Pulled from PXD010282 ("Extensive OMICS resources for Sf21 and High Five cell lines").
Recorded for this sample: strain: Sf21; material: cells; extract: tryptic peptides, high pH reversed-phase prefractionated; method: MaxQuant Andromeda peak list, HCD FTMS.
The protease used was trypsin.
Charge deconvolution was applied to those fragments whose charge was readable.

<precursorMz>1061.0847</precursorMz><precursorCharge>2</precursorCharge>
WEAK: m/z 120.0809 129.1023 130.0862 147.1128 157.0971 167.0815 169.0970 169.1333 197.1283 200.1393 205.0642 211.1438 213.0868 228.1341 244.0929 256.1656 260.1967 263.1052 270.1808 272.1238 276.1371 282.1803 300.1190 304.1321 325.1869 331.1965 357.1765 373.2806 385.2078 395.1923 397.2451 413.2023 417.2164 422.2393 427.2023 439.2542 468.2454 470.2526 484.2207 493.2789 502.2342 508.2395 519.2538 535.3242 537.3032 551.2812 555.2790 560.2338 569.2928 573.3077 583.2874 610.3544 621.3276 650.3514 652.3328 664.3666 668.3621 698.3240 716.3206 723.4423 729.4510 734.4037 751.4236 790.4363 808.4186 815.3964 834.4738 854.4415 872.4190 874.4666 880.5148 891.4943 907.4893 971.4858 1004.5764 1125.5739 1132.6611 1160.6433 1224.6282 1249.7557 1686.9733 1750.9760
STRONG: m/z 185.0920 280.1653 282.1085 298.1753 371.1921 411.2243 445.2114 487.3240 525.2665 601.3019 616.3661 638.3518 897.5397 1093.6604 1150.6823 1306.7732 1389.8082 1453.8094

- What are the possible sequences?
  VGVDPSIM(ox)GVGPVPAIENLLK
Conf.: 0.99

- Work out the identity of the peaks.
  129.1023 (a2); 130.0862 (y1-NH3); 147.1128 (y1); 157.0971 (b2); 167.0815 (internal-PS-H2O); 169.0970 (internal-PA); 169.1333 (internal-PV-CO); 185.0920 (internal-PS); 197.1283 (internal-PV); 200.1393 (internal-NL-CO); 205.0642 (internal-M(ox)G); 213.0868 (internal-DP); 228.1341 (internal-NL); 244.0929 (internal-EN); 256.1656 (b3); 260.1967 (y2); 272.1238 (internal-GVD); 280.1653 (internal-PSI-H2O); 282.1085 (internal-DPS-H2O); 282.1803 (internal-PAI); 298.1753 (internal-PSI); 300.1190 (internal-DPS); 304.1321 (internal-M(ox)GV); 357.1765 (internal-IEN); 371.1921 (b4); 373.2806 (y3); 411.2243 (internal-PAIE); 413.2023 (internal-DPSI); 417.2164 (internal-IM(ox)GV); 445.2114 (internal-PSIM(ox)); 468.2454 (b5); 487.3240 (y4); 502.2342 (internal-PSIM(ox)G); 525.2665 (internal-PAIEN); 555.2790 (b6); 601.3019 (internal-PSIM(ox)GV); 616.3661 (y5); 638.3518 (internal-PAIENL); 650.3514 (b7-H2O); 668.3621 (b7); 729.4510 (y6); 808.4186 (b9-CH4SO); 815.3964 (b8); 872.4190 (b9); 880.5148 (y8-NH3); 897.5397 (y8); 907.4893 (b10-CH4SO); 971.4858 (b10); 1093.6604 (y10); 1150.6823 (y11); 1160.6433 (b13-CH4SO); 1224.6282 (b13); 1249.7557 (y12); 1306.7732 (y13); 1389.8082 (y14-CH4SO); 1453.8094 (y14); 1686.9733 (y17-CH4SO); 1750.9760 (y17)

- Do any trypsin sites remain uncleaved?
  There are none.